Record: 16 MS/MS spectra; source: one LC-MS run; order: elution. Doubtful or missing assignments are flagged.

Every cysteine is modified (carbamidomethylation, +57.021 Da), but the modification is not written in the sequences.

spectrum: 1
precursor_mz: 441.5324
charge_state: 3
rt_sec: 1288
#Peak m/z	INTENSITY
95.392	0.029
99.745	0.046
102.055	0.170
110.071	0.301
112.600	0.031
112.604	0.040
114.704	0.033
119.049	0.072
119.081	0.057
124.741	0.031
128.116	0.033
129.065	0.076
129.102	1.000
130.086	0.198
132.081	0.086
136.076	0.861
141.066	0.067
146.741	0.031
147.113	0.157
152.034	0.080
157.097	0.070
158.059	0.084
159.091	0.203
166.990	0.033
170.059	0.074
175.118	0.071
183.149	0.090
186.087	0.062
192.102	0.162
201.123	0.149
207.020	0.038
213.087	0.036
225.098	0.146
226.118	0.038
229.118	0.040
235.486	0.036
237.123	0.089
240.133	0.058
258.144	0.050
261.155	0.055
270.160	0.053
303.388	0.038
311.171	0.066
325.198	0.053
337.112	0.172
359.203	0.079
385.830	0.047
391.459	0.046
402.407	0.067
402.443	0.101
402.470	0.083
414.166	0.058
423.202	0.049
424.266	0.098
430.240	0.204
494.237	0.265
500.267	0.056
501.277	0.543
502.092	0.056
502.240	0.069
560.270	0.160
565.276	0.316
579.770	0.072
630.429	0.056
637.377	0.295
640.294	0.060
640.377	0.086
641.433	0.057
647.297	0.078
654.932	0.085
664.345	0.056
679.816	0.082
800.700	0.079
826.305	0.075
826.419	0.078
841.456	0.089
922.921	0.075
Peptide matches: none found

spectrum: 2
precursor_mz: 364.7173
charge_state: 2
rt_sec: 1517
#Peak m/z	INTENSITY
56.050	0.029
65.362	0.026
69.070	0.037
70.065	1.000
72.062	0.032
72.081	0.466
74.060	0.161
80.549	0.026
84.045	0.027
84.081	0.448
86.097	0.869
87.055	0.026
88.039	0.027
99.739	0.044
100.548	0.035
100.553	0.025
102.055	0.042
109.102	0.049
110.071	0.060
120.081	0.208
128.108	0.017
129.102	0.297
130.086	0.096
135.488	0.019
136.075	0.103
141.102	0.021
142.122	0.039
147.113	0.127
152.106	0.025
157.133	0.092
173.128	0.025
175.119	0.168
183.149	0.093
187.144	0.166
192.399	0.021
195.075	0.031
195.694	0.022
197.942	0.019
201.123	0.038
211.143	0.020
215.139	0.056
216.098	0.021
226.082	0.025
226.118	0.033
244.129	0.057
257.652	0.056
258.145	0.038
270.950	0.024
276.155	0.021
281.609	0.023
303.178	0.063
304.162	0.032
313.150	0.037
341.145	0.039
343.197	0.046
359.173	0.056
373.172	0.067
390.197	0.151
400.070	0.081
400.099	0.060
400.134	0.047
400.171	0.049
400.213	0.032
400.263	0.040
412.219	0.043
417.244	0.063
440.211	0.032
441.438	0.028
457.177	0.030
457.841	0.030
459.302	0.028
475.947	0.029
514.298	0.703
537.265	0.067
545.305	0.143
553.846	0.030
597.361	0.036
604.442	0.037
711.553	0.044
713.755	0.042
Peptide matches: no confident match

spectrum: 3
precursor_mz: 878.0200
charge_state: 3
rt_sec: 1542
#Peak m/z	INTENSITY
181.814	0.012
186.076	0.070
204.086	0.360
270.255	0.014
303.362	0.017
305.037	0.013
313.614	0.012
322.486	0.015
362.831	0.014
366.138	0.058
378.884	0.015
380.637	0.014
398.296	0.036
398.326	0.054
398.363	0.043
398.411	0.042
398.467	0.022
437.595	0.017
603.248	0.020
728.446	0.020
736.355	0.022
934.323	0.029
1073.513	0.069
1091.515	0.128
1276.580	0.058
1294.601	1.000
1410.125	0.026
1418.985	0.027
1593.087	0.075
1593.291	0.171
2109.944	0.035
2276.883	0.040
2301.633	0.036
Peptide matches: no reliable match

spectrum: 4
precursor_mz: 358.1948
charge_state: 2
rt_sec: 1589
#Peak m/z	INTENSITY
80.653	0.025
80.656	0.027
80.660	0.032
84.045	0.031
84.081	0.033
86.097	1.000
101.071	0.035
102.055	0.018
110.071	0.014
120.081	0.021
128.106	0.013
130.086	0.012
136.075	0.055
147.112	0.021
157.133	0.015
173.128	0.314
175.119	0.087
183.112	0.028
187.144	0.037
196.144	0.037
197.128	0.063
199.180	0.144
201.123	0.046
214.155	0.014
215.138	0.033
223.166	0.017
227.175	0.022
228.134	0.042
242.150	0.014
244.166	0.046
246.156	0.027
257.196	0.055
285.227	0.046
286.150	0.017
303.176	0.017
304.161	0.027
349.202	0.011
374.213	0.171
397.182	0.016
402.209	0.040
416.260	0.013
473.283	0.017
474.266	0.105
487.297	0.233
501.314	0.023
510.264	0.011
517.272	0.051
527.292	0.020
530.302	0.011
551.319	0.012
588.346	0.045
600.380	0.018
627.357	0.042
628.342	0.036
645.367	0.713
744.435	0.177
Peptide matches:
#1 NGALNAR, 0.25
Annotated peaks: 86.097 immonium L/I | 175.119 y1 | 246.156 y2 | 527.292 y5-NH3 | 473.283 y4 | 242.150 int(GAL)

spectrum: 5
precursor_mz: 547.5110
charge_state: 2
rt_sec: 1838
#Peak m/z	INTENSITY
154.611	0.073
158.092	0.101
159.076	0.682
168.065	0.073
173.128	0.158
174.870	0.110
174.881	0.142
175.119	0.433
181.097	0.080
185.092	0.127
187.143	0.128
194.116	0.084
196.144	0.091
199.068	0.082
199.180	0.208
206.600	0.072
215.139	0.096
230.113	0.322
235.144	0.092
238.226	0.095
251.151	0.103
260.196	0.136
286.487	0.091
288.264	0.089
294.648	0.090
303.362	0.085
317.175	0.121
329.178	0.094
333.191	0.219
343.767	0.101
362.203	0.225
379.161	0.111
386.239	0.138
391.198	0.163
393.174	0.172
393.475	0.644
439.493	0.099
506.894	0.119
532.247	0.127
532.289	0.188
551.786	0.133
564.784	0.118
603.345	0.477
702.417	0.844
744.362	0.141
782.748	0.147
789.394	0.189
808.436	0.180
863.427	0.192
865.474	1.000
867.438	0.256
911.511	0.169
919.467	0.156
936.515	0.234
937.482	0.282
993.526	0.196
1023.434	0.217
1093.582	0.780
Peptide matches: none found
Part of the spectrum fits: TGAYVQISQK (2+, m/z 547.79): 159.076 b2 | 230.113 b3 | 362.203 y3 | 393.174 b4 | 603.345 y5 | 702.417 y6 | 865.474 y7 | 936.515 y8

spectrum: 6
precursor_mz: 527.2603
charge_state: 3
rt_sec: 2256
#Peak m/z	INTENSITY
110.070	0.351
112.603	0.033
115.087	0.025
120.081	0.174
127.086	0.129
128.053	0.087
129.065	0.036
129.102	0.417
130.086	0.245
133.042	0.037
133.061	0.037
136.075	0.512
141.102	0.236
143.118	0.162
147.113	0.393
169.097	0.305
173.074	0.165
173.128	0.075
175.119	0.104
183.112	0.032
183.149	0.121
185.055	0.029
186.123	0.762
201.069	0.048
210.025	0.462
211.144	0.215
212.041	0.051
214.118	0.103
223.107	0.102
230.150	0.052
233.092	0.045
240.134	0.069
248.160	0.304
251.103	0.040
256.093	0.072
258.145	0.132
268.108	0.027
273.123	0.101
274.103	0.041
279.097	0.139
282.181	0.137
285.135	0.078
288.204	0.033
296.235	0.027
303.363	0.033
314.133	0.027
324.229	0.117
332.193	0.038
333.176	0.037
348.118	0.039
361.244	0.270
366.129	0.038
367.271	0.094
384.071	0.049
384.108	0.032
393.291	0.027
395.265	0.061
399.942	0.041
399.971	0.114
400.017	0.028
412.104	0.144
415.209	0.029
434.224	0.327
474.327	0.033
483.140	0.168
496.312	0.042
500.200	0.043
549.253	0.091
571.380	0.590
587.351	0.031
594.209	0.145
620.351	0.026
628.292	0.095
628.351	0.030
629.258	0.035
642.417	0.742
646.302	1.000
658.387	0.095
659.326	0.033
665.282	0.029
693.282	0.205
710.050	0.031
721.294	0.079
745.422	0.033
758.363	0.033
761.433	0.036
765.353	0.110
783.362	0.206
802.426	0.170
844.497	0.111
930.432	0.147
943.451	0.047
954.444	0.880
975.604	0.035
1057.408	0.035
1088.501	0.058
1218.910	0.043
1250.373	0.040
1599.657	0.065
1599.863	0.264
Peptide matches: unassigned
Part of the spectrum fits: NVYDSAFHPDTGEK (3+, m/z 527.24): 147.113 y1 | 214.118 b2 | 333.176 y3 | 434.224 y4 | 549.253 y5 | 646.302 y6 | 783.362 y7 | 930.432 y8 | 1088.501 y10

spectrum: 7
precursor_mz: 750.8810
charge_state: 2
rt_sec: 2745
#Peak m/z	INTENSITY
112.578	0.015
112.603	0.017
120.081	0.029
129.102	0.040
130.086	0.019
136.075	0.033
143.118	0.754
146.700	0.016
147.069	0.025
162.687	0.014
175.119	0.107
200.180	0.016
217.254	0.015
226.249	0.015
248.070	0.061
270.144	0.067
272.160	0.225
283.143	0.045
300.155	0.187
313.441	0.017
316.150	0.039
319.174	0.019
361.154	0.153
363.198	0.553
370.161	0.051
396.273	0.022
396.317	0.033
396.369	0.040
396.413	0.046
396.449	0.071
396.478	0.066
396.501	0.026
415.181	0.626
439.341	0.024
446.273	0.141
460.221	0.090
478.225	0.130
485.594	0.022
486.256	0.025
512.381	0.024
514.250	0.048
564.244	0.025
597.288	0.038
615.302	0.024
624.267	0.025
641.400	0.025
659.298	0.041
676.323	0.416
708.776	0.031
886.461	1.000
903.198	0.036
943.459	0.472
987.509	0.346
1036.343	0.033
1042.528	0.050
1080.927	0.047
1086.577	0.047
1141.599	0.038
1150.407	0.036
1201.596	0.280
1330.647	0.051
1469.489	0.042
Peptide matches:
#1 SCLVVPGNNNGLTR, 0.30
Annotated peaks: 361.154 b3 | 446.273 y4 | 175.119 y1 | 460.221 b4 | 248.070 b2

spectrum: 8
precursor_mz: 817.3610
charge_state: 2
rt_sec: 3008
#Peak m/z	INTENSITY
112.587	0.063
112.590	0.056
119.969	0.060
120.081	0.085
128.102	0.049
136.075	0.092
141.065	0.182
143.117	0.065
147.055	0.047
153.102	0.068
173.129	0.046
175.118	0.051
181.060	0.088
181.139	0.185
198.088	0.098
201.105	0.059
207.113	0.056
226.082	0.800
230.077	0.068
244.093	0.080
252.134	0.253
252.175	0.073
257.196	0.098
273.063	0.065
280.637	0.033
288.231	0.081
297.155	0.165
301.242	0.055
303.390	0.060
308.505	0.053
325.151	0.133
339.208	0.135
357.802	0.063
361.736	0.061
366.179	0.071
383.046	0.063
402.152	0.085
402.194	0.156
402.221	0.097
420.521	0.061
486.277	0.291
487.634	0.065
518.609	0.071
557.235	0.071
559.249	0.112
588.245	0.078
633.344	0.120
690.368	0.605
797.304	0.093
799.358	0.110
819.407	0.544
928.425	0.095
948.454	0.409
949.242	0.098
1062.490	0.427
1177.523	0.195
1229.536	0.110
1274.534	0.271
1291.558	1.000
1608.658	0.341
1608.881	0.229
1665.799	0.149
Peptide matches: no reliable match

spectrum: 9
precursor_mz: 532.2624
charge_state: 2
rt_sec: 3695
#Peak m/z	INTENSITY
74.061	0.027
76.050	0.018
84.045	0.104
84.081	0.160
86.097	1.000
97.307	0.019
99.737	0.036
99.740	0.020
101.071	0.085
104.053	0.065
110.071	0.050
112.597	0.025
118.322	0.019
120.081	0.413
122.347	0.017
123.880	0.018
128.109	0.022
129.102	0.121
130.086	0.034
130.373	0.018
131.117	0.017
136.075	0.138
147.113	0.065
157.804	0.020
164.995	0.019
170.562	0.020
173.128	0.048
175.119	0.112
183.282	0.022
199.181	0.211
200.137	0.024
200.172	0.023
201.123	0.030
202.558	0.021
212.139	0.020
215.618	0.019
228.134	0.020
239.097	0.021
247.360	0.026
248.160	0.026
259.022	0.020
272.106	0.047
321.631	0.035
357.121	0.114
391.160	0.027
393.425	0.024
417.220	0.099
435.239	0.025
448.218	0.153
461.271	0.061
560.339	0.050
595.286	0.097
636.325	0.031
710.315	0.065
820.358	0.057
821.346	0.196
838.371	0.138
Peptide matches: unassigned

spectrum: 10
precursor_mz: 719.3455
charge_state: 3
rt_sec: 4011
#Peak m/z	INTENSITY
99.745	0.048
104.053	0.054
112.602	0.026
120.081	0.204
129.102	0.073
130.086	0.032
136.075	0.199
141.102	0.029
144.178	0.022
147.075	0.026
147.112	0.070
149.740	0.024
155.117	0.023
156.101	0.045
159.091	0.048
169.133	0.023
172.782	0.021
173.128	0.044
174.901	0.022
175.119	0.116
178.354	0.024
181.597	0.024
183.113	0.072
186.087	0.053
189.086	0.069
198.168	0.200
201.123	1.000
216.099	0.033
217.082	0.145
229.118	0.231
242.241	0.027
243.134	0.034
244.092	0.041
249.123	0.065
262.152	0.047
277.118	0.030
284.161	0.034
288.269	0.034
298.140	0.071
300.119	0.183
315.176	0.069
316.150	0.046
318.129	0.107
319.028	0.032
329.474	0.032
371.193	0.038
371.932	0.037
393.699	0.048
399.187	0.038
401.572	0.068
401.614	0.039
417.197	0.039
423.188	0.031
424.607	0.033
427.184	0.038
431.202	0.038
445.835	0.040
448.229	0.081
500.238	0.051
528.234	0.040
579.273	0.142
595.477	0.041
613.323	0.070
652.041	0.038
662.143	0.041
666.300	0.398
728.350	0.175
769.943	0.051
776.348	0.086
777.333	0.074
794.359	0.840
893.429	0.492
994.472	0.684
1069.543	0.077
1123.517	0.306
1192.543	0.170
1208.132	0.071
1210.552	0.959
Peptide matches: unidentified
Part of the spectrum fits: DISETVQSMWSR (2+, m/z 719.83): 175.119 y1 | 229.118 b2 | 262.152 y2 | 316.150 b3 | 448.229 y3 | 579.273 y4 | 666.300 y5 | 794.359 y6 | 893.429 y7 | 994.472 y8 | 1123.517 y9 | 1210.552 y10

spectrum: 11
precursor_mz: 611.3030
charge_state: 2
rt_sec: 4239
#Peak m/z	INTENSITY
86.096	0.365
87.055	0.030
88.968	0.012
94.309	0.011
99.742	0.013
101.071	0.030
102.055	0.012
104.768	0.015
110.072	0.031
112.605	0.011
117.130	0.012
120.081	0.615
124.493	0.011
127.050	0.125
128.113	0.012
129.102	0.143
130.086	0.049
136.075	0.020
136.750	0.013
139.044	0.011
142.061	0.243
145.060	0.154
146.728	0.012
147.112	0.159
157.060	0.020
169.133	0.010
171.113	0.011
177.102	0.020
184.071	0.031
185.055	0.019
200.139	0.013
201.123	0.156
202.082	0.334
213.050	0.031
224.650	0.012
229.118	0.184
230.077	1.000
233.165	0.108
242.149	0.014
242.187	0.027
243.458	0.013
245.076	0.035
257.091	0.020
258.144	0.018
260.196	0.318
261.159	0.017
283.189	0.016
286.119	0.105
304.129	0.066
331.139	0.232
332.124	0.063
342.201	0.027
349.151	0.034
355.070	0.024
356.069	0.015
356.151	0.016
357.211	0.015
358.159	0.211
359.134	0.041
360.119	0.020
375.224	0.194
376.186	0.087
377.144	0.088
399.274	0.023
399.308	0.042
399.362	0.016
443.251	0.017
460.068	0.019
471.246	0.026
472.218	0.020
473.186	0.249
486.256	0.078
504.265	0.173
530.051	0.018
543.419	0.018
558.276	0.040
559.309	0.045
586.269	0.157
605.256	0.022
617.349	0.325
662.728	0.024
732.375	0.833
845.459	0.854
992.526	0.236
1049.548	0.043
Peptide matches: unknown

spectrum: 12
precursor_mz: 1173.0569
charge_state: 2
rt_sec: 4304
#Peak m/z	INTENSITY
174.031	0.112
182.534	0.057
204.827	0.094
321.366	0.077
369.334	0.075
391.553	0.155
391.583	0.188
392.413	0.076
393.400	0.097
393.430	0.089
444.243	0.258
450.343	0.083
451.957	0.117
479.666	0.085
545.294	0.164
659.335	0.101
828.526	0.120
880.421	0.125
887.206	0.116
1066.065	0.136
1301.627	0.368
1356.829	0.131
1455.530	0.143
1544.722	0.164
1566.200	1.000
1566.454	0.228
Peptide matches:
#1 MLQDAGWEIGELDDLNTPAEK, 0.60
Annotated peaks: 1301.627 y12 | 444.243 y4 | 545.294 y5 | 659.335 y6

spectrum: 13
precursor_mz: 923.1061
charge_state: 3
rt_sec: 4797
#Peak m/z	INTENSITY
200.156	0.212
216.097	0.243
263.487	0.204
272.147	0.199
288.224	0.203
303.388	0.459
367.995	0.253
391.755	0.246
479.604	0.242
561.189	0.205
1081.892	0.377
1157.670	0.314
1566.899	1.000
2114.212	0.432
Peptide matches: no confident match

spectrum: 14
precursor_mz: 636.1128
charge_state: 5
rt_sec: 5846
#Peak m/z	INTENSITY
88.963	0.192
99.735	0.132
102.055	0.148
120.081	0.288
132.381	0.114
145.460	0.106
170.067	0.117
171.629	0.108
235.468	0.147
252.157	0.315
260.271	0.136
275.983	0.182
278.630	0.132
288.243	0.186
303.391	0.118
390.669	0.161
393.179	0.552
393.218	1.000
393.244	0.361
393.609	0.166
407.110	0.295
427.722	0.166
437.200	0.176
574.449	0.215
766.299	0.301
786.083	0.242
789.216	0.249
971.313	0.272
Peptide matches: unknown

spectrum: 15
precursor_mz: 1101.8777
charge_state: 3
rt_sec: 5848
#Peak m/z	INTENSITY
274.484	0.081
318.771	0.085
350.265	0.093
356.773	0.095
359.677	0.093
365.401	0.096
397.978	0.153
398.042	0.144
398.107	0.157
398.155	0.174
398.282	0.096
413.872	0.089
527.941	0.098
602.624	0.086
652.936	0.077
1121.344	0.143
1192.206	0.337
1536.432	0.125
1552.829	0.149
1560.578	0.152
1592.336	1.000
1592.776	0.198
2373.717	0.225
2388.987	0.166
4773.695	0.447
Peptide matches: not identified

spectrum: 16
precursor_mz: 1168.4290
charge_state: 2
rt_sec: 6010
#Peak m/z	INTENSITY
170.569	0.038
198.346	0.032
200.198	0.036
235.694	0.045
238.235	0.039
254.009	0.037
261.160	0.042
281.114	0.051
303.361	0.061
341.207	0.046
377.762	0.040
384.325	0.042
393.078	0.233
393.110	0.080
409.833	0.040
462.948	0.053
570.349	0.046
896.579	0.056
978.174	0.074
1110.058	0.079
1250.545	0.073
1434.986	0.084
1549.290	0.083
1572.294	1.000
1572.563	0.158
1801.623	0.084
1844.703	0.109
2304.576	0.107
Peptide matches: unknown

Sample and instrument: Sample from Schistosoma mansoni. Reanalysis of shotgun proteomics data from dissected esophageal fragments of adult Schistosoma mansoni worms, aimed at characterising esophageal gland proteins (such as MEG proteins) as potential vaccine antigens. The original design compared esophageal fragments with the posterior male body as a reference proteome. Sample conditions: material: esophageal fragment of adult worm; time: adult, 45 days after mouse infection. Protease for the digest: trypsin. The experiment used Q Exactive HF as its mass spectrometer.